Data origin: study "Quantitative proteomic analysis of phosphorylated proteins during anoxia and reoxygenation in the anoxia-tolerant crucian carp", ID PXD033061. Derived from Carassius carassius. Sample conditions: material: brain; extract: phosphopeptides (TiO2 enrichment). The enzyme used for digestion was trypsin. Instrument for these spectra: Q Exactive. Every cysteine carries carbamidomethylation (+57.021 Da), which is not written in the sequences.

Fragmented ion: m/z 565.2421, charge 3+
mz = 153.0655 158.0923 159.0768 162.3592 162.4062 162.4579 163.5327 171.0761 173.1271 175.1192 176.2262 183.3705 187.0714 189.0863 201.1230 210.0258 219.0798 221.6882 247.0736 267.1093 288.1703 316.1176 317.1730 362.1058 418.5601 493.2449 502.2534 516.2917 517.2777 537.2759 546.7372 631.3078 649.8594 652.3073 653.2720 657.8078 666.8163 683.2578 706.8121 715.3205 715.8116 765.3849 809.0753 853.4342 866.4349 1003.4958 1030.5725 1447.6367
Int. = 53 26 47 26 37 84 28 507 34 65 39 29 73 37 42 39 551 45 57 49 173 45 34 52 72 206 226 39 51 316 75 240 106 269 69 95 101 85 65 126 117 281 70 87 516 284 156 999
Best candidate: DMDAEEHTLDTNFR, probability 99%
Elemental formula: C69H104N20O28S; Intensity explained: 65%; Bonds covered: 8 of 13; Residues whose order the peaks leave open: D1-M2, A4-E6, T11-F13
Annotation: y12+ at 1447.6367, a2+ at 219.0798, y7+ at 866.4349, y4+ at 537.2759, y8+ at 1003.4958, y6+ at 765.3849, y5+ at 652.3073, y8++ at 502.2534, y8-H2O++ at 493.2449, y12-H2O++ at 715.3205, y12-NH3++ at 715.8116, y11++ at 666.8163, y11-H2O++ at 657.8078, int DA at 187.0714, y1+ at 175.1192, b2+ at 247.0736, b3+ at 362.1058, int EH at 267.1093, int DA-CO at 159.0768, y1-NH3+ at 158.0923